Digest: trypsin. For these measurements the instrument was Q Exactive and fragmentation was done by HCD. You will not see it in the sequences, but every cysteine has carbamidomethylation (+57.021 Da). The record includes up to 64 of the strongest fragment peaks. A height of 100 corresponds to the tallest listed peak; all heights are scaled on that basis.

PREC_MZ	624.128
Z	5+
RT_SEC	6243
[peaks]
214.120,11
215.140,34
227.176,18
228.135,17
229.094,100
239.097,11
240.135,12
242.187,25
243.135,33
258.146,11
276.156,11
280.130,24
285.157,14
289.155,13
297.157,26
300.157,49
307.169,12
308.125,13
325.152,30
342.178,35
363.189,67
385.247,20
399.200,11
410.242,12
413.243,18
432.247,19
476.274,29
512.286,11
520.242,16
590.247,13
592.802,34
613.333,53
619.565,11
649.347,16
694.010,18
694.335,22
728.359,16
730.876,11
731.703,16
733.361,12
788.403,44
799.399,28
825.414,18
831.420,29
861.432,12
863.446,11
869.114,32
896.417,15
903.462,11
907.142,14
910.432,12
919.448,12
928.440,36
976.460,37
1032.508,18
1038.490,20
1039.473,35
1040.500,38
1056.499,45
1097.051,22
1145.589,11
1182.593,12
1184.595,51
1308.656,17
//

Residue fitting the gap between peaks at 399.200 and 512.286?
With a residue mass of 113.084, leucine or isoleucine (L/I) matches the gap of 113.086.

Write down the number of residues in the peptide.
Peptide length = 27 residues.

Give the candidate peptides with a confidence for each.
AVNNILEGILKDDFNYIKQEADHISEK (confident, 99%)

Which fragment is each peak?
int(NN) (229.09), y3 (363.19), y5 (613.33), y10 (1184.60), int(LEG) (300.16), y9 (1056.50), y20^3+ (788.40), y17^2+ (1040.50), y16^2+ (976.46), y8 (928.44), y9-NH3 (1039.47), int(NNI) (342.18), int(LE-CO) (215.14), y10^2+ (592.80), int(LE) (243.14), y22^3+ (869.11), y21^3+ (831.42), y4 (476.27), y7 (799.40), int(LK) (242.19), y18^2+ (1097.05), y9-H2O (1038.49), int(IL) (227.18), y17^3+ (694.01), int(ILEG) (413.24), int(NI) (228.14), y6 (728.36), y11^2+ (649.35), y18^3+ (731.70), y9-NH3^2+ (520.24), b3 (285.16), y14^2+ (861.43), y5^2+ (307.17), y8-H2O (910.43), int(VN) (214.12), y2-H2O (258.15), y2 (276.16), b4 (399.20), y12^2+ (730.88), b5 (512.29)

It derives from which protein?
Cytochrome c (kuste4313, Q1Q4Z1, Kuenenia stuttgartiensis), residues 77 to 103 (other genes whose proteins hold it: 2).

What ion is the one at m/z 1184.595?
What appears at m/z 1184.595 is y10, namely the last 10 residues (KQEADHISEK), charge 1+.

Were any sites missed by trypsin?
The chain stayed uncut after K11 and K18, which makes 2.